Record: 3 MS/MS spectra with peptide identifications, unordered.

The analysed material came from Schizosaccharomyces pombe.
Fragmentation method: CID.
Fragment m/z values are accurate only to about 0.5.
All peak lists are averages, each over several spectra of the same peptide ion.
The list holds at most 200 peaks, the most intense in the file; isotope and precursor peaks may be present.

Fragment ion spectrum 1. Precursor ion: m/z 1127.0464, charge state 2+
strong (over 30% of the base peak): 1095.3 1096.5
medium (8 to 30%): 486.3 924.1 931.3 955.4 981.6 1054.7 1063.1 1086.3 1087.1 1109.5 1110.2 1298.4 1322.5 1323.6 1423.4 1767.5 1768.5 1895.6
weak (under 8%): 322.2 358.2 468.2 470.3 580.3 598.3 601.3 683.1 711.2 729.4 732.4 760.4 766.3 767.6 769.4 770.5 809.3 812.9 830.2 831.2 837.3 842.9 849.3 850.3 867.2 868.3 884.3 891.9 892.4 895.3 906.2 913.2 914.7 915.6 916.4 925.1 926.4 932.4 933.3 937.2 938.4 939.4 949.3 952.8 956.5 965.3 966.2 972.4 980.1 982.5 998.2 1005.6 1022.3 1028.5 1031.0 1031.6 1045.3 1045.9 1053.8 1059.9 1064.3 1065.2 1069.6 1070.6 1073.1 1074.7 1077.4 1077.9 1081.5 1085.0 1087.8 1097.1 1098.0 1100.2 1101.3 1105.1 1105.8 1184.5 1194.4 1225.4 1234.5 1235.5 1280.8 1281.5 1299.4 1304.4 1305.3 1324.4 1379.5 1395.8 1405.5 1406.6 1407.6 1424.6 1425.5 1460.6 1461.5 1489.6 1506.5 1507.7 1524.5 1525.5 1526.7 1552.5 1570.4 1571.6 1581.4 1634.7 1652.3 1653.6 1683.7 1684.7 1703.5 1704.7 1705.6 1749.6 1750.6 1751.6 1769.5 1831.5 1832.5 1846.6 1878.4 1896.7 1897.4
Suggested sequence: YKDYLM[Oxidation]TPVGNPEGADKPNK (confidence 99%)
Theoretical neutral mass: 2252.0783 Da; Taxon: Schizosaccharomyces pombe
Labelled peaks: 1322.5 (y(13)) | 924.1 (y(17)(2+)) | 1109.5 (b(9)-18 or y(11)-17) | 1767.5 (b(16)) | 1768.5 (b(16) 13C) | 1323.6 (y(13) 13C) | 1298.4 (b(11)) | 955.4 (y(9)) | 981.6 (y(18)(2+)) | 931.3 (b(7)) | 1423.4 (y(14)) | 1895.6 (b(17)) | 486.3 (y(4)) | 1110.2 (b(9)-17) | 1524.5 (b(13)) | 1896.7 (b(17) 13C) | 729.4 (y(7)) | 913.2 (b(7)-18) | 1424.6 (y(14) 13C) | 1299.4 (b(11) 13C) | 358.2 (y(3)) | 956.5 (y(9) 13C) | 830.2 (b(6)) | 1683.7 (y(16)) | 1525.5 (b(13) 13C) | 932.4 (b(7) 13C) | 1750.6 (b(16)-17) | 1506.5 (b(13)-18) | 1406.6 (y(14)-17) | 937.2 (y(9)-18) | 1507.7 (b(13)-18 13C) | 683.1 (b(5)) | 468.2 (y(4)-18) | 1304.4 (y(13)-18) | 1749.6 (b(16)-18) | 1184.5 (b(10)) | 831.2 (b(6) 13C) | 1684.7 (y(16) 13C) | 1407.6 (y(14)-17 13C) | 1751.6 (b(16)-17 13C)

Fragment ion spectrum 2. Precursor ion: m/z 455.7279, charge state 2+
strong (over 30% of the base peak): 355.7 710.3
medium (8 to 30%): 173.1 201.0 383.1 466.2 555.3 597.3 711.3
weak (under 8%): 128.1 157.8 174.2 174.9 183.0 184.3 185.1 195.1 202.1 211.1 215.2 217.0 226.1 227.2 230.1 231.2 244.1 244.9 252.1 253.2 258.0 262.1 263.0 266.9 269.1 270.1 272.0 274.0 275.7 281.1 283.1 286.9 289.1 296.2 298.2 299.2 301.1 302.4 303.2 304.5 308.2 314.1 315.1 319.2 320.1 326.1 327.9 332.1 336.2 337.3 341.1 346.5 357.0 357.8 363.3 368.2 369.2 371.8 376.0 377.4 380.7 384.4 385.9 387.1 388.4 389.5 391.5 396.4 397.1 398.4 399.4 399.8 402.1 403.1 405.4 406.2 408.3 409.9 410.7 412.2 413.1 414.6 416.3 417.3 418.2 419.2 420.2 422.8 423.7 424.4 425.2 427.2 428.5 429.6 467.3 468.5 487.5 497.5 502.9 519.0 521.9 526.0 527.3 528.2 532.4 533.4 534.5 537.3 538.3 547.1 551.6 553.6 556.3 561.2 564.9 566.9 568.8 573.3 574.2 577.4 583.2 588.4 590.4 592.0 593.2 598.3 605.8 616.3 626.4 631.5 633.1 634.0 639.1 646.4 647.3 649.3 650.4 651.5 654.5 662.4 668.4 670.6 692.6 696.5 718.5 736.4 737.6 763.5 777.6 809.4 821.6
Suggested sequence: TVLMM[Oxidation]GSR (confidence 95%)
Theoretical neutral mass: 909.4412 Da; Taxon: Schizosaccharomyces pombe
Labelled peaks: 710.3 (y(6)) | 355.7 (y(6)(2+)) | 597.3 (y(5)) | 173.1 (a(2)) | 711.3 (y(6) 13C) | 201.0 (b(2)) | 466.2 (y(4)) | 319.2 (y(3)) | 598.3 (y(5) 13C) | 574.2 (b(5)-18) | 314.1 (b(3)) | 244.1 (y(2)-18) | 467.3 (y(4) 13C)

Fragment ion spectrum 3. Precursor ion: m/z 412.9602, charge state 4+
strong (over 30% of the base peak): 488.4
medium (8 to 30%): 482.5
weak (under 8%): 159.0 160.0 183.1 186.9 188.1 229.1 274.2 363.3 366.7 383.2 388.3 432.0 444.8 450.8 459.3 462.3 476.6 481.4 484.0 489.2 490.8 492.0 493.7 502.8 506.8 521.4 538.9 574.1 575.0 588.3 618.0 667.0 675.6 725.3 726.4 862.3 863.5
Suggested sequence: SVLDSWVHHEANVR (confidence 90%)
Theoretical neutral mass: 1647.8118 Da; Taxon: Schizosaccharomyces pombe
Labelled peaks: 488.4 (y(12)(3+)) | 482.5 (y(12)-18(3+)) | 618.0 (y(10)(2+)) | 186.9 (b(2)) | 450.8 (y(11)(3+)) | 481.4 (y(8)(2+))